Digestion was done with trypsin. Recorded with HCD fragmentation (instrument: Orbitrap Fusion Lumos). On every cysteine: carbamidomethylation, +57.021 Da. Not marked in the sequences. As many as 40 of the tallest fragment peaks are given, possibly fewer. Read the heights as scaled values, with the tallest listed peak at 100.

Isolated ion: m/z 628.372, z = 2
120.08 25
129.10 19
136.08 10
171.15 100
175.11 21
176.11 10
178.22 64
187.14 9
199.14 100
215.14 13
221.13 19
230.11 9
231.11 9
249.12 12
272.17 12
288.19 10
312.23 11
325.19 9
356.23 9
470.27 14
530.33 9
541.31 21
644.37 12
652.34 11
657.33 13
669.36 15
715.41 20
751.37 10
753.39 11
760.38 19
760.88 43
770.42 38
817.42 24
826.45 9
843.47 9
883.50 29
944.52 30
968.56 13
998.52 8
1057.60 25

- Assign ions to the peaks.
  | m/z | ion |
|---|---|
| 175.11 | y(2)+ |
| 288.19 | y(3)+ |
| 530.33 | y(4)+ |
| 644.37 | y(5)+ |
| 715.41 | y(6)+ |
| 843.47 | y(7)+ |
| 944.52 | y(8)+ |
| 1057.60 | y(9)+ |
| 199.14 | b(2)+ |
| 312.23 | b(3)+ |
| 968.56 | b(8)+ |
| 541.31 | b(9)++ |
| 826.45 | y(7)-NH3+ |
| 171.15 | a(2)+ |
| 187.14 | int LT-CO |
| 215.14 | int LT |
| 230.11 | int TQ |
| 356.23 | int K[+114.0429]L |
| 470.27 | int NK[+114.0429]L |

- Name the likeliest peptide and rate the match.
  VVLTQANK[+114.0429]LGV
Estimated confidence: 0.99